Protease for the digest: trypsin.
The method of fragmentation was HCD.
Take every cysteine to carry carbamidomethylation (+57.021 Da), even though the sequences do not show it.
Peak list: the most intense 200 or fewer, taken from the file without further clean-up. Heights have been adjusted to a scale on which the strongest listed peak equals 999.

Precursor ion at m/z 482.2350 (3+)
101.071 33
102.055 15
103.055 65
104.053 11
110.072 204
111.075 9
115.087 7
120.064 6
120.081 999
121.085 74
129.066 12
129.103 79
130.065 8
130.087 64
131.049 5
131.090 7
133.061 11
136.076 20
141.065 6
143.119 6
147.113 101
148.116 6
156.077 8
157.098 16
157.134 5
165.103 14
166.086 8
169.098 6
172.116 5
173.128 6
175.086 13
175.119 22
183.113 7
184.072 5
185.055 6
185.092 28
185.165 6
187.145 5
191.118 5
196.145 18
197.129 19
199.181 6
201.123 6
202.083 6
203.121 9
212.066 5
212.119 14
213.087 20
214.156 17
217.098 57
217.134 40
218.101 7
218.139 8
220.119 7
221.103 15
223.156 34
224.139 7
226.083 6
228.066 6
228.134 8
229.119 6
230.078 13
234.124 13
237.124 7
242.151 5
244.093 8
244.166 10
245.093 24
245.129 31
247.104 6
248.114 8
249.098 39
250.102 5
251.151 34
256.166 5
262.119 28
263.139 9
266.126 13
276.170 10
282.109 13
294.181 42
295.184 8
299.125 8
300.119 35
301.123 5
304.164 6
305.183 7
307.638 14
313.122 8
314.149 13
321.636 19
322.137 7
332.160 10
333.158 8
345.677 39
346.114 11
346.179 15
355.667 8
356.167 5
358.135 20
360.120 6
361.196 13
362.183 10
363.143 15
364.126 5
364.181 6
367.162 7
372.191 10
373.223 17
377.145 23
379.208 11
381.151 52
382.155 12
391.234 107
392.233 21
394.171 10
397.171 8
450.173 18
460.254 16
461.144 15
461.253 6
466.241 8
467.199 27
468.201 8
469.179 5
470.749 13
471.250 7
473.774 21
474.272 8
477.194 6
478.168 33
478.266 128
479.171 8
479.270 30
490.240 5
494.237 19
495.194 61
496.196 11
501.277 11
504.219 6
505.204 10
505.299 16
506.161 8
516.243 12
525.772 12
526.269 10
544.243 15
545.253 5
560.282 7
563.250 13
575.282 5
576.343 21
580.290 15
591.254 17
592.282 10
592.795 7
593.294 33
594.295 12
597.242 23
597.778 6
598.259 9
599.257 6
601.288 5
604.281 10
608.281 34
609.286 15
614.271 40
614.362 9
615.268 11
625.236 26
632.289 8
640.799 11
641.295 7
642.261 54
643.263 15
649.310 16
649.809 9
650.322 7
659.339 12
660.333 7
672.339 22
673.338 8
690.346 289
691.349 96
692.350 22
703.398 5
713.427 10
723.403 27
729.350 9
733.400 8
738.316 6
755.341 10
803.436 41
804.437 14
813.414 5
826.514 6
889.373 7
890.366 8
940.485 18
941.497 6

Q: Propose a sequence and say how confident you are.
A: FNDQHIPDSPFK
Posterior probability: 99%

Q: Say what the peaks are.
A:
  101.071 imm Q
  110.072 imm H
  111.075 imm H isotope
  120.081 imm F
  121.085 imm F isotope
  129.103 y1-H2O
  130.087 y1-NH3
  131.090 y1-NH3 isotope
  147.113 y1
  148.116 y1 isotope
  157.098 internal SP-CO
  185.092 internal SP
  202.083 internal ND-CO
  213.087 internal PD
  217.134 internal PF-CO
  218.139 internal PF-CO isotope
  223.156 internal HI-CO
  230.078 internal ND
  234.124 a2
  244.093 internal DQ
  245.093 b2-NH3
  245.129 internal PF
  251.151 internal HI
  262.119 b2
  266.126 internal QH
  276.170 y2-H2O
  282.109 internal PDS-H2O
  294.181 y2
  295.184 y2 isotope
  300.119 internal PDS
  301.123 internal PDS isotope
  313.122 b5-NH3++
  314.149 internal SPF-H2O
  321.636 b5++
  322.137 b5++ isotope
  332.160 internal SPF
  345.677 y6++
  346.179 y6++ isotope
  358.135 internal NDQ
  360.120 b3-NH3
  373.223 y3-H2O
  377.145 b3
  379.208 internal QHI
  381.151 internal DQH
  382.155 internal DQH isotope
  391.234 y3
  397.171 internal PDSP
  460.254 y4-H2O
  461.253 y4-H2O isotope
  470.749 y8++
  471.250 y8++ isotope
  478.266 y4
  479.270 y4 isotope
  494.237 internal DQHI
  495.194 internal NDQH
  496.196 internal NDQH isotope
  505.204 b4
  525.772 y9-H2O++
  526.269 y9-H2O++ isotope
  544.243 internal PDSPF
  575.282 y5-H2O
  593.294 y5
  594.295 y5 isotope
  614.271 a5
  625.236 b5-NH3
  642.261 b5
  643.263 b5 isotope
  649.310 y11++
  649.809 y11++ isotope
  672.339 y6-H2O
  673.338 y6-H2O isotope
  690.346 y6
  691.349 y6 isotope
  692.350 y6 2nd isotope
  738.316 b6-NH3
  755.341 b6
  803.436 y7
  804.437 y7 isotope
  940.485 y8
  941.497 y8 isotope

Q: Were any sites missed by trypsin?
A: Missed sites: 0.

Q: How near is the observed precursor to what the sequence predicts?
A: The error is +3.4 ppm, given a calculated m/z of 482.2334.

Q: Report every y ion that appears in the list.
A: y1, y2, y3, y4, y5, y6, y7, y8 and y11.

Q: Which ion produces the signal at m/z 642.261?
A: You are looking at b5 at m/z 642.261, which corresponds to the first 5 residues (FNDQH), charge 1+.